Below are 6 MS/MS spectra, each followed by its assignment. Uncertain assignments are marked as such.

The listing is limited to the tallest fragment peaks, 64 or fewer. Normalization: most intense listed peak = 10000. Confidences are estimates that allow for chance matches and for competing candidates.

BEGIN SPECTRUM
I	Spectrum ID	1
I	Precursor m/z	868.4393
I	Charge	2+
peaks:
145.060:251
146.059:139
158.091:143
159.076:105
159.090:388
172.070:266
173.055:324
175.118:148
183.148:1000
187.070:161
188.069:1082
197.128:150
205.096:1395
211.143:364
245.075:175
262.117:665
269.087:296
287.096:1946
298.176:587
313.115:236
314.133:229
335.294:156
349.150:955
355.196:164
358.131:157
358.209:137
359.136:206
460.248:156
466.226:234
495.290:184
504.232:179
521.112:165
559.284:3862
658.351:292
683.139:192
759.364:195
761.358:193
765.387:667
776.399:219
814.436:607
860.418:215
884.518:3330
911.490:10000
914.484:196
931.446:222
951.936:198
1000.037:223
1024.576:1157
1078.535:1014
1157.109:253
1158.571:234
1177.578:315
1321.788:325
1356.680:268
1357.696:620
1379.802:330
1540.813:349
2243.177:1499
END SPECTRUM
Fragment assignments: 159.09 -> Imm-W; 205.10 -> y1; 262.12 -> y2; 298.18 -> internal-PIS; 314.13 -> internal-PDT; 349.15 -> y3; 355.20 -> internal-PISG; 559.28 -> y5; 658.35 -> y6; 860.42 -> b8; 931.45 -> b9; 1078.54 -> b10; 1177.58 -> b11
Match: IGYNPDTVAFVPISGW
Estimated confidence: very strong, 98%
Also possible: none found
Formula: C83H118N18O23 | Theoretical neutral mass: 1734.8617 Da | Bond coverage: 7 of 15 | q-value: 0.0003

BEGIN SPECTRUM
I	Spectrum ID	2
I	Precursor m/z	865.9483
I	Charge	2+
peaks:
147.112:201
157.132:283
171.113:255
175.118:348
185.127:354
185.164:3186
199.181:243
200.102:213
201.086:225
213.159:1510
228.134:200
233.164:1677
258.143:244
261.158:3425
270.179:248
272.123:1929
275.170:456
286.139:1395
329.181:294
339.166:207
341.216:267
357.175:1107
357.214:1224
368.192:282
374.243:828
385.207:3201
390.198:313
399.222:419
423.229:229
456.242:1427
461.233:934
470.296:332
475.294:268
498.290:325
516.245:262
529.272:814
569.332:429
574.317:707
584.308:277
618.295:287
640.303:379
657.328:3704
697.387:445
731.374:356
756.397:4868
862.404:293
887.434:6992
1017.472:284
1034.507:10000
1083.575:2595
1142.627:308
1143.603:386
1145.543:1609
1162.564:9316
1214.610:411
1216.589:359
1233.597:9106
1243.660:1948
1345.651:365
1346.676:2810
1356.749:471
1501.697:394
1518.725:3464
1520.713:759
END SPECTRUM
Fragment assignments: 157.13 -> internal-LA-CO; 171.11 -> internal-GL; 175.12 -> y1; 185.13 -> internal-LA; 185.16 -> a2; 200.10 -> internal-AQ; 213.16 -> b2; 228.13 -> internal-VQ; 258.14 -> internal-GLS; 270.18 -> b3; 272.12 -> internal-VGD; 286.14 -> internal-GDL; 357.18 -> internal-GDLA; 357.21 -> a4; 385.21 -> b4; 470.30 -> a5; 498.29 -> b5; 529.27 -> y5; 569.33 -> b6; 640.30 -> y6-NH3; 657.33 -> y6; 697.39 -> b7; 756.40 -> y7; 887.43 -> y8; 1017.47 -> y9-NH3; 1034.51 -> y9; 1145.54 -> y10-NH3; 1162.56 -> y10; 1216.59 -> y11-NH3; 1233.60 -> y11; 1346.68 -> y12; 1501.70 -> y14-NH3; 1518.73 -> y14
Match: IVGDLAQFMVQN[-17.0265]GLSR
Estimated confidence: moderate, 65%
Also possible: none found

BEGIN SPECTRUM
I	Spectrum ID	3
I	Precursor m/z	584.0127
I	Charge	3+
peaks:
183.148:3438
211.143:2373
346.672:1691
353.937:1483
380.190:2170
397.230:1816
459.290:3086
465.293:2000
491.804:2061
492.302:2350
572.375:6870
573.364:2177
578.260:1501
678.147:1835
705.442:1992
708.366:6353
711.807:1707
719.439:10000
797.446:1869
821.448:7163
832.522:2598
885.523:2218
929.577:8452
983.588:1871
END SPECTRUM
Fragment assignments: 183.15 -> internal-LP-CO; 211.14 -> internal-LP; 380.19 -> internal-IEH; 459.29 -> y4; 465.29 -> y8²⁺; 572.38 -> y5; 578.26 -> b5-NH3; 708.37 -> b6; 719.44 -> y6; 821.45 -> b7; 832.52 -> y7; 929.58 -> y8
Match: NTIEHLLPLFLAQLK
Estimated confidence: strong, 90%
Also possible: none found
Formula: C83H136N20O21 | Theoretical neutral mass: 1749.0189 Da | Bond coverage: 6 of 14 | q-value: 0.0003

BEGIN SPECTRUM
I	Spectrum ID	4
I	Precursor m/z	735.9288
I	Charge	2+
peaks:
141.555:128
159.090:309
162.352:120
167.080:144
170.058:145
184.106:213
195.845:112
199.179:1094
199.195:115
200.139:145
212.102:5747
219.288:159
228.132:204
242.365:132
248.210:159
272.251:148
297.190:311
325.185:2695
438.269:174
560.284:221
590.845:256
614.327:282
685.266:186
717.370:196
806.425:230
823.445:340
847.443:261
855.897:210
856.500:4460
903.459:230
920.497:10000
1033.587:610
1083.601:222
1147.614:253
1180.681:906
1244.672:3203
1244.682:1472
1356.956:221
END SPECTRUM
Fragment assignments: 184.11 -> internal-PN-CO; 199.18 -> a2; 200.14 -> internal-NI-CO; 212.10 -> internal-PN; 228.13 -> internal-NI; 325.19 -> internal-IPN; 438.27 -> b4; 614.33 -> y10-NH3²⁺; 806.43 -> y6-NH3; 823.45 -> y6; 856.50 -> y7-CH4SO; 903.46 -> y7-NH3; 920.50 -> y7; 1033.59 -> y8; 1147.61 -> y9; 1180.68 -> y10-CH4SO; 1244.68 -> y10
Match: LIPNIPFQM[+15.9949]LLR
Estimated confidence: strong, 90%
Also possible: none found
Formula: C69H115N17O16S | Theoretical neutral mass: 1469.8428 Da | Bond coverage: 5 of 11 | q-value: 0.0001 | Protein: Pyruvate carboxylase, mitochondrial (PC, P11498) | Species: Homo sapiens

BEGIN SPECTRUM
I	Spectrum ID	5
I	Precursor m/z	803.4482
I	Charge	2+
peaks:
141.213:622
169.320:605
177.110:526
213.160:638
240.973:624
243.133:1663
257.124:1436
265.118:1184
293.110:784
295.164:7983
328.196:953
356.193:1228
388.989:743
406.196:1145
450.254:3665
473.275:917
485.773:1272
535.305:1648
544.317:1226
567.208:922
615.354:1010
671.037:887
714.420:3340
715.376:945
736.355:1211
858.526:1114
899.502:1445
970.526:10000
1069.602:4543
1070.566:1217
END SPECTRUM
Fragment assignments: 213.16 -> internal-VL; 243.13 -> internal-LE; 257.12 -> internal-GAGA; 295.16 -> y2; 328.20 -> a5; 356.19 -> b5; 406.20 -> y3-H2O; 473.28 -> internal-PVYL; 715.38 -> b8; 899.50 -> b10; 970.53 -> b11; 1069.60 -> b12
Match: VGAGAPVYLAAVLEYL
Estimated confidence: strong, 90%
Also possible: none found
Formula: C77H120N16O21 | Theoretical neutral mass: 1604.8814 Da | Bond coverage: 6 of 15 | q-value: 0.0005

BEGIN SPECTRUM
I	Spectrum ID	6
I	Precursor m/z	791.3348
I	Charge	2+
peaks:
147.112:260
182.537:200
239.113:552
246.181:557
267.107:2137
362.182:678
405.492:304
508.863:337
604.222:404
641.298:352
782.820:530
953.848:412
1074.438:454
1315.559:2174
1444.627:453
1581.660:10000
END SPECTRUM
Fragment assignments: 147.11 -> y1; 239.11 -> a2; 246.18 -> y2; 267.11 -> b2; 362.18 -> b3-H2O; 604.22 -> b9²⁺; 782.82 -> prec-NH3²⁺; 1315.56 -> y10; 1444.63 -> y11; 1581.66 -> prec
Match: HELQANC[+119.0041]YEEVK
Estimated confidence: moderate, 80%
Also possible: none found

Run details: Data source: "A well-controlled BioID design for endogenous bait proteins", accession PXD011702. Source organism: Homo sapiens. The study develops a BioID proximity-labelling design for endogenous p53 in which a T2A-BirA* module is knocked into the TP53 locus and a base editor converts T2A cleavage into a p53-BirA* fusion, giving isogenic control and bait populations. Endogenous-design samples are compared with forced overexpression of p53-BirA* and parental controls by label-free quantification after doxorubicin treatment, in biological triplicate. Enzymatic digestion was performed using trypsin. Data acquired on Q Exactive. Note that fragments of known charge are reported as if singly charged.